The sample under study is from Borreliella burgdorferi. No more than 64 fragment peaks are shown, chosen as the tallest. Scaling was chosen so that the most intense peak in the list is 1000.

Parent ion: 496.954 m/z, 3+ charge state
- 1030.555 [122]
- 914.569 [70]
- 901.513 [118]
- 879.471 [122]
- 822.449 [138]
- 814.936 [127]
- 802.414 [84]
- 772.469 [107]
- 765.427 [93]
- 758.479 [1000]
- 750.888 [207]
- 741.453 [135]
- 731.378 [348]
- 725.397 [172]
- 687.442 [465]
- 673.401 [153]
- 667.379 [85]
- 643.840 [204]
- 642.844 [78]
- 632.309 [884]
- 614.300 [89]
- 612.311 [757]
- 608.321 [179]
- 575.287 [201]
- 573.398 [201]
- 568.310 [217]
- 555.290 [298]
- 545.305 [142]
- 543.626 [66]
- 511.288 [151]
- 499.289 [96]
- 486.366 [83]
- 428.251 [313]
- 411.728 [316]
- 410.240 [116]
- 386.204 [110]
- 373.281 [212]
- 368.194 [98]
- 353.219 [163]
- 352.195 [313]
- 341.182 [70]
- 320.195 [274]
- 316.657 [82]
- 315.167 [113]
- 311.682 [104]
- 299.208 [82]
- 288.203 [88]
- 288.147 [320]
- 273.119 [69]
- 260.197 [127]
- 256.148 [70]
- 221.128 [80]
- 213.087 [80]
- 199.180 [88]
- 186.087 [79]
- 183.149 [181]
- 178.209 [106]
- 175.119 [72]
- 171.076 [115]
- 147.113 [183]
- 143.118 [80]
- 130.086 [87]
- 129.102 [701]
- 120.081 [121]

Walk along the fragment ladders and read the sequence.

Precursor: m/z 496.954; charge: 3+; neutral mass: 1487.840 Da.

Take water plus a proton (19.018) as the start and read the y series from the C-terminus:
y1 147.113: +128.095 = K
y2 260.197: +113.084 = L/I
y3 373.281: +113.084 = L/I
y4 486.366: +113.085 = L/I
y5 573.398: +87.032 = S
y6 687.442: +114.044 = N
y7 758.479: +71.037 = A
y ion 914.569: +156.090 = a gap consistent with R, or G + V
From the last y ion to the whole peptide (MH+): 574.28 = an unresolved gap

b series from the N-terminal end, starting value H+ (1.007):
b ion 299.208: +298.201 = an unresolved gap
b ion 428.251: +129.043 = E
b ion 575.287: +147.036 = M(+15.99)
b ion 632.309: +57.022 = G
b ion 731.378: +99.069 = V
b ion 802.414: +71.036 = A

From these steps alone: [298.201 Da]EM[Oxidation]GVANSLLLK. Read L as L or I.

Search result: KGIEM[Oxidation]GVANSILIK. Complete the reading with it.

- KGI: calculated 298.200, observed 298.201
The whole peptide comes to 1487.838 Da, against 1487.840 measured.

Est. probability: 0.99
Peak labels: y1-H2O 129.102 | y1-NH3 130.086 | y1 147.113 | internal AN 186.087 | y2 260.197 | internal ANS 273.119 | b5^2+ 288.147 | b3 299.208 | internal NSI 315.167 | b6^2+ 316.657 | y3 373.281 | internal ANSI 386.204 | b4-H2O 410.240 | b4 428.251 | y4 486.366 | b5-CH4SO 511.288 | b6-CH4SO 568.310 | y5 573.398 | b5 575.287 | b6-H2O 614.300 | b6 632.309 | b7-CH4SO 667.379 | y6 687.442 | b7 731.378 | y7-NH3 741.453 | y7 758.479 | b8 802.414 | y9 914.569